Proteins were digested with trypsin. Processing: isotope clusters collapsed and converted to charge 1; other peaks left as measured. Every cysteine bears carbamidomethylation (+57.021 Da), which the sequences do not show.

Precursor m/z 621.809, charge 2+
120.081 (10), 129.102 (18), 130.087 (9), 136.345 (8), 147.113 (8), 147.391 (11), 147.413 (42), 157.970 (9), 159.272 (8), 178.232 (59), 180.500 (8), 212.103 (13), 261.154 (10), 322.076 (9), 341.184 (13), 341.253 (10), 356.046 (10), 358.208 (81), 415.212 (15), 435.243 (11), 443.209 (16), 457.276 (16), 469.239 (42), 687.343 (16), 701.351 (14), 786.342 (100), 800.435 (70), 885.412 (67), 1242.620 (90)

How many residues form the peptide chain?
It contains 11 residues.

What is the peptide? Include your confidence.
TGFHVEDVPNK (0.99)

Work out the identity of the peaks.
120.08: immonium F
129.10: y1-H2O
130.09: y1-NH3
147.11: y1
212.10: PN internal
261.15: y2
341.18: y3-NH3
358.21: y3
415.21: a4
443.21: b4
457.28: y4
469.24: y8++
701.35: y6
786.34: b7
885.41: b8
1242.62: p

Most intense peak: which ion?
Ion: b7. m/z: 786.342. Corresponds to the first 7 residues (TGFHVED), charge 1+.

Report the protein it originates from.
Methanethiol oxidase (LOC113496966, A0A7E5VV14, Trichoplusia ni), residues 208 to 218.

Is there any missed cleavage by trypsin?
No site was missed.